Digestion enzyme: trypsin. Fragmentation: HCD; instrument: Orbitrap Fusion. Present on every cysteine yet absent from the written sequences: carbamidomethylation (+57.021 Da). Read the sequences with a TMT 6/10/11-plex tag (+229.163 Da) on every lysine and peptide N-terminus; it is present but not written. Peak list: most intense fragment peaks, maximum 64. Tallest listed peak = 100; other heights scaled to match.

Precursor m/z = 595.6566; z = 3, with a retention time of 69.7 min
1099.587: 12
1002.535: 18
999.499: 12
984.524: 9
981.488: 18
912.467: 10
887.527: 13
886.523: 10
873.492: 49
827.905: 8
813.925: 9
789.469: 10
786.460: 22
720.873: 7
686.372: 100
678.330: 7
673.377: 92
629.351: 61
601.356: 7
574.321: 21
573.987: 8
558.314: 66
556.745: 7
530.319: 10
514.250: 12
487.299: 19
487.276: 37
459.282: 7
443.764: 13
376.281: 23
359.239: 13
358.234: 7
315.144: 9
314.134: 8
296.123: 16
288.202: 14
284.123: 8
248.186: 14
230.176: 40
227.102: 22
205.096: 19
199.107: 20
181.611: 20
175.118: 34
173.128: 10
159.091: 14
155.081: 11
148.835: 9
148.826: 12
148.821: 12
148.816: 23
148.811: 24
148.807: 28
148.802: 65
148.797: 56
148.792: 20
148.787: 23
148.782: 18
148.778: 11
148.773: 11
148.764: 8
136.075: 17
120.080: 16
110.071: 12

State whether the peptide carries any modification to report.
No modification to report.

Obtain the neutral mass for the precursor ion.
The value is 1783.948 Da, the product of (m/z − 1.00728) and 3.

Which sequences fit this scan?
AGEAAGPESIWQAIR
Reliability: almost certain

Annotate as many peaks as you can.
- 155.081: internal GP
- 159.091: imm(W)
- 175.118: y1
- 199.107: internal PE-CO
- 227.102: internal PE
- 284.123: internal GPE
- 288.202: y2
- 296.123: internal PES-H2O
- 314.134: internal PES
- 315.144: internal WQ
- 358.234: b2
- 359.239: y3
- 459.282: a3
- 487.276: b3
- 487.299: y4
- 558.314: b4
- 629.351: b5
- 673.377: y5
- 686.372: b6
- 786.460: y6
- 873.492: y7
- 912.467: b8
- 981.488: b9-H2O
- 984.524: y8-H2O
- 999.499: b9
- 1002.535: y8
- 1099.587: y9

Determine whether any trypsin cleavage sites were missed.
None.

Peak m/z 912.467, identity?
The peak at m/z 912.467 comes from b8, that is, the first 8 residues (AGEAAGPE), charge 1+.

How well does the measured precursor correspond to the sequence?
Theoretical m/z = 595.6546, thus error = +3.3 ppm.

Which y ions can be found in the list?
y1, y2, y3, y4, y5, y6, y7, y8 and y9.